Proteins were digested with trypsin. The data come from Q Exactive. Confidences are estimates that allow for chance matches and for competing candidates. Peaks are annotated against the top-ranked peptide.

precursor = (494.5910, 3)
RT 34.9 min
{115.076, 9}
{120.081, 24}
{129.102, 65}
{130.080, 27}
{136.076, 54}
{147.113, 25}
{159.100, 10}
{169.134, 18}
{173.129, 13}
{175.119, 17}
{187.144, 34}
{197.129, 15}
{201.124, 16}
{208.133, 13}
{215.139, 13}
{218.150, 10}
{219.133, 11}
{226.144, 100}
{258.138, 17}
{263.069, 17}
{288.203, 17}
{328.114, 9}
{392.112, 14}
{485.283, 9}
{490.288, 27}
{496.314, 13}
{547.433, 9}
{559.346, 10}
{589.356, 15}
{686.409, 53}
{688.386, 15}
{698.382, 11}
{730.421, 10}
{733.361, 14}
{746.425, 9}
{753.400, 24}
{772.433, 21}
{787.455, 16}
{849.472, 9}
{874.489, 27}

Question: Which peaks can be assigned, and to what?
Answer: 147.113 [y(1) +K], 490.288 [y(4) +LTE], 589.356 [y(5) +V], 686.409 [y(6) +P], 849.472 [y(7) +Y], 263.069 [b(2) +M[Oxidation]D], 392.112 [b(3) +E], 129.102 [y(1)-H2O], 328.114 [b(3)-CH4SO], 136.076 [Imm-Y]

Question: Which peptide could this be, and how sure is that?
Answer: {"M[Oxidation]DEIKYPVLTEK": "near certain"}